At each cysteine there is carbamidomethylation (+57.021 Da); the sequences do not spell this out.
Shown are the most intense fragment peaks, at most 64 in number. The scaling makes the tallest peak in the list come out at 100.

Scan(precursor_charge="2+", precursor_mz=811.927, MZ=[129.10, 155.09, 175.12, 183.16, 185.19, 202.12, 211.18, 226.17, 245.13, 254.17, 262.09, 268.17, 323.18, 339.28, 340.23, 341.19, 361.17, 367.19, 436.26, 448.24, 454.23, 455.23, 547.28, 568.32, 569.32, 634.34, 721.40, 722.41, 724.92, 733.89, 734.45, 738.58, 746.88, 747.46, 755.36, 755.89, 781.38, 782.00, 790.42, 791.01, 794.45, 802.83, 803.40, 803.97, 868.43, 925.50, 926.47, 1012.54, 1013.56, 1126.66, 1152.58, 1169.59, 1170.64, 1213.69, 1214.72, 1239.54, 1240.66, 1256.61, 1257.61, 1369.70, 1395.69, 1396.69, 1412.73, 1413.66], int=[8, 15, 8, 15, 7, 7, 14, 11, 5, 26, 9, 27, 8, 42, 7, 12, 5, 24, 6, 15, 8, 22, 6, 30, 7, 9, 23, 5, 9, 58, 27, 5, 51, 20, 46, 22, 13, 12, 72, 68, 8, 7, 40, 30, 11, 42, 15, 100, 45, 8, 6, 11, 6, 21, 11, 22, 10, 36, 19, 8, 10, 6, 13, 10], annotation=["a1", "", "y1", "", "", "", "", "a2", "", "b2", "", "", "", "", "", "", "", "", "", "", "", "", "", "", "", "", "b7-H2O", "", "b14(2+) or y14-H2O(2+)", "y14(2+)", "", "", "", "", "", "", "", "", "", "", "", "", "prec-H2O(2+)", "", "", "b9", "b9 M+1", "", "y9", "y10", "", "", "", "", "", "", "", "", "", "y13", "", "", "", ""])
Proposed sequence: RPEGGLEADELLPAR - 0.75
Measured neutral mass: 1621.839 Da

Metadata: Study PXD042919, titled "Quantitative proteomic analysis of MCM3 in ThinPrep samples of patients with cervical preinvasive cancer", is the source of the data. organism=Homo sapiens. The protease used was trypsin. Expect fragment mass errors of up to 0.5 m/z.